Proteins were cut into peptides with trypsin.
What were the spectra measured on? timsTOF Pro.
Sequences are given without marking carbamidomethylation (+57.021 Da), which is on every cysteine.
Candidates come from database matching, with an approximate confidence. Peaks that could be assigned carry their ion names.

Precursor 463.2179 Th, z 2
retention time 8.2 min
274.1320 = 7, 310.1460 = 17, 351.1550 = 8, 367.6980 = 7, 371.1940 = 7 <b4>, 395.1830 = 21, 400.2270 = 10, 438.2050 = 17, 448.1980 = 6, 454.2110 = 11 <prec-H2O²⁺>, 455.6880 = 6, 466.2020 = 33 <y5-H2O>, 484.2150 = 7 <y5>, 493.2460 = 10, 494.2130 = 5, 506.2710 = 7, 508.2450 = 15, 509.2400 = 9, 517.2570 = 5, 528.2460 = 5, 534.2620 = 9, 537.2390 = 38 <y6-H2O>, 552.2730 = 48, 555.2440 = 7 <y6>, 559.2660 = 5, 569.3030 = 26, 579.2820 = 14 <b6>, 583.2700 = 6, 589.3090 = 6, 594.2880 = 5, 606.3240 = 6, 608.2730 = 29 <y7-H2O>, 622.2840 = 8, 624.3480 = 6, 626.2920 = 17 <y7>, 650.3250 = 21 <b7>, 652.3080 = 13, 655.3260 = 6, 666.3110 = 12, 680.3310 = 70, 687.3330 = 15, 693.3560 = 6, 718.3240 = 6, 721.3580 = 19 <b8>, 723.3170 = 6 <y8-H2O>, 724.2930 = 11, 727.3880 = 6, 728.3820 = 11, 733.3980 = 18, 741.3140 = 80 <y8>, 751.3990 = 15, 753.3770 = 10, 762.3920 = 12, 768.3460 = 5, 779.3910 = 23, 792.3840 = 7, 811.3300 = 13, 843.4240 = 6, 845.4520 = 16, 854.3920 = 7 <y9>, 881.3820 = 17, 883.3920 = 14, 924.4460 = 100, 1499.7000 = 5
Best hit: ALDAAHAAAD [0.99]
Molecular formula: C38H60N12O15
Calculated mass: 924.4301 Da
Intensity explained: 30%
Backbone bonds with an ion: 8 of 9
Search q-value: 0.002
Observed mass: 924.421 Da
Order not fixed by the main ion series: A9-D10